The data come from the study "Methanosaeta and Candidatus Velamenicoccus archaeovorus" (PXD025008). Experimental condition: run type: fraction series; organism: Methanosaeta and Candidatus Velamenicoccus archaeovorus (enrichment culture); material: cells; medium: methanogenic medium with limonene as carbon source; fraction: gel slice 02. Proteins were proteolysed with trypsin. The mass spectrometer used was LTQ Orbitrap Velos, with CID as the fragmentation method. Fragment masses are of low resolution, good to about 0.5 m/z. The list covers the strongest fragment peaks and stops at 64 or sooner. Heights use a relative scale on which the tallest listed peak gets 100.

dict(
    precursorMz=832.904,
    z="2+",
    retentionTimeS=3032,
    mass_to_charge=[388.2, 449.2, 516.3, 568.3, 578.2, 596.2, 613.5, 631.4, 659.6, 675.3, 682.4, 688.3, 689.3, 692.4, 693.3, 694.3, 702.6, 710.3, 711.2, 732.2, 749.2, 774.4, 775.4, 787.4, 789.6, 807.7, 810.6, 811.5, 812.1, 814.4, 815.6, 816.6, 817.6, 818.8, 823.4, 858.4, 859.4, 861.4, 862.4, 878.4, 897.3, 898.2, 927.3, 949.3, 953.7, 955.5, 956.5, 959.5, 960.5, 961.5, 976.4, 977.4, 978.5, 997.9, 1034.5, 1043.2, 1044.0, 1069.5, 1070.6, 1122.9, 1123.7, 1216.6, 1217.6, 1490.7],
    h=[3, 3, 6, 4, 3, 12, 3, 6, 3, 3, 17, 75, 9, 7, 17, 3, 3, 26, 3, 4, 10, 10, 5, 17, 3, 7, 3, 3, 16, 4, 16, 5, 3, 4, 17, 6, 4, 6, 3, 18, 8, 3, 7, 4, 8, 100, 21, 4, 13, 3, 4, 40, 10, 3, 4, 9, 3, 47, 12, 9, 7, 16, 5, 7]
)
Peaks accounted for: y3 +NVR at 388.2, y4 +Q at 516.3, y5 +D at 631.4, y6 +G at 688.3, y7 +V at 787.4, y8 +A at 858.4, y9 +P at 955.5, y10 +N at 1069.5, y11 +F at 1216.6, b4 at 449.2, b5 +F at 596.2, b6 +N at 710.3, b8 +PA at 878.4, b9 +V at 977.4, b10 +G at 1034.5, b14 at 1490.7, b5-H2O at 578.2, b6-H2O at 692.4, b6-NH3 at 693.3, b8-NH3 at 861.4, b9-H2O at 959.5, b9-NH3 at 960.5, a5 at 568.3, y12 2+ or a6 at 682.4, y6 isotope at 689.3, b6-NH3 isotope at 694.3, b6 isotope at 711.2, y8 isotope at 859.4, b8-NH3 isotope at 862.4, y9 isotope at 956.5, b9-NH3 isotope at 961.5, b9 isotope at 978.5, y10 isotope at 1070.6, y11 isotope at 1217.6
Putative peptide: SDVFFNPAVGDQNVR
ID confidence: firm, 99%
Runners-up: n/a
Modified residues: none
Chemical formula: C73H109N21O24
Calculated mass: 1663.7954 Da
Bond coverage: 10 of 14